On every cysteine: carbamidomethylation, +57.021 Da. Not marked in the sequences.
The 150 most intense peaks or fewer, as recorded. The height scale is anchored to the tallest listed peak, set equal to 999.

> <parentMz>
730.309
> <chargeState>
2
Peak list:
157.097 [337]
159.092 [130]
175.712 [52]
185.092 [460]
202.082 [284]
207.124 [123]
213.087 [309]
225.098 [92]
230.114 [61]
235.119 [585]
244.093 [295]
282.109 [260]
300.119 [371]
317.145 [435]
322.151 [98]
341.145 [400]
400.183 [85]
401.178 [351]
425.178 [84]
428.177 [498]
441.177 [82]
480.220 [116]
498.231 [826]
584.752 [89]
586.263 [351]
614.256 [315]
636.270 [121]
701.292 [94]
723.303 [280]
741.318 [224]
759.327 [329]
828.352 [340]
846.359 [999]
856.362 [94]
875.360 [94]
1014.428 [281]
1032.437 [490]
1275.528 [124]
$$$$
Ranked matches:
1. SPDQWSSSSPHSAS, 0.99
Calculated mass: 1458.6012 Da | Explained intensity: 85% | Cleavages seen: 8 of 13 | Species: Mus musculus
Assigned peaks: 401.178 (y4), 498.231 (y5), 759.327 (y8), 846.359 (y9), 1032.437 (y10), 1275.528 (y12), 185.092 (b2), 300.119 (b3), 428.177 (b4), 614.256 (b5), 701.292 (b6), 875.360 (b8), 480.220 (y5-H2O), 741.318 (y8-H2O), 828.352 (y9-H2O), 1014.428 (y10-H2O), 282.109 (b3-H2O), 157.097 (a2), 400.183 (a4), 586.263 (a5), 207.124 (int. PH-CO), 213.087 (int. PD), 225.098 (int. HS), 235.119 (int. PH), 244.093 (int. DQ), 322.151 (int. SPH), 341.145 (int. PDQ), 159.092 (imm. W)

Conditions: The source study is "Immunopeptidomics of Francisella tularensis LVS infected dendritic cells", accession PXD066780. MHC-II (I-Ab) complexes were immunoprecipitated with Y-3P antibody, acid-eluted and cleaned by SCX and C18 solid-phase extraction. Bacterial pellets were lysed in SDC and digested with Lys-C/trypsin. Nano-LC C18 reversed phase with positive-mode HCD DDA on a Q Exactive. Digestion protocol: none (no protease). These spectra were measured on Q Exactive.